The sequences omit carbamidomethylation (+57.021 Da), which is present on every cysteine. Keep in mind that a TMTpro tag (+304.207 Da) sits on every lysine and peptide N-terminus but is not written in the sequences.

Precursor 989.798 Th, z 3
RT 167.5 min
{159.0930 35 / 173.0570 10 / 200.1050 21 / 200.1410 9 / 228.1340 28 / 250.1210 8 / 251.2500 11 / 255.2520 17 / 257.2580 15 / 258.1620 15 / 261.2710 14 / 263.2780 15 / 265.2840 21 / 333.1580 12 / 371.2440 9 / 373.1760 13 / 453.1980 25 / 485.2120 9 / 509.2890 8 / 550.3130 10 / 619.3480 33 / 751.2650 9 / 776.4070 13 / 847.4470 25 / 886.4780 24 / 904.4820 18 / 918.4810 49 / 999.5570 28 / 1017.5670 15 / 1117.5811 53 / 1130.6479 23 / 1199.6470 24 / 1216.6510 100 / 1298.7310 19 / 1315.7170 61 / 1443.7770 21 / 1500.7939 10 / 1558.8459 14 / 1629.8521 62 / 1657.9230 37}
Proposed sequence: GAWPSTLLSVQNVIDCGNAGSCEGGN
Certainty: fairly confident
Calculated monoisotopic mass: 2966.3823 Da
Explained intensity: 28%
Backbone bonds with an ion: 7 of 25
Protein match: Cathepsin Z (ctsz, Q9EPP7)
Taxon: Cricetulus griseus
Specificity: one end was not made by the enzyme
Ion assignments: [(1657.9230, "b13"), (159.0930, "W immonium"), (619.3480, "b3"), (999.5570, "b7-H2O"), (886.4780, "b6-H2O"), (1130.6479, "b8"), (1298.7310, "b10-H2O"), (904.4820, "b6"), (1017.5670, "b7"), (1558.8459, "b12"), (173.0570, "y2-NH3"), (751.2650, "y8")]

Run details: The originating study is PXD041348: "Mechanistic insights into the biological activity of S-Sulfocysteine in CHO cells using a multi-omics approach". This sample is of Cricetulus griseus origin. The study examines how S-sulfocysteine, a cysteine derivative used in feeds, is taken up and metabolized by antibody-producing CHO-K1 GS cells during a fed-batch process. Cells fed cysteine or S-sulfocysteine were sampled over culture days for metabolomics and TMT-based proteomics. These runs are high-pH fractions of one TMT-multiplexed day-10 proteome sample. Experimental condition: run type: fraction series; strain: CHO-K1 GS; material: cells; extract: tryptic peptides, high pH reversed-phase fraction; fraction: fraction 3. Digestion of the proteins employed trypsin. Source instrument: timsTOF Pro.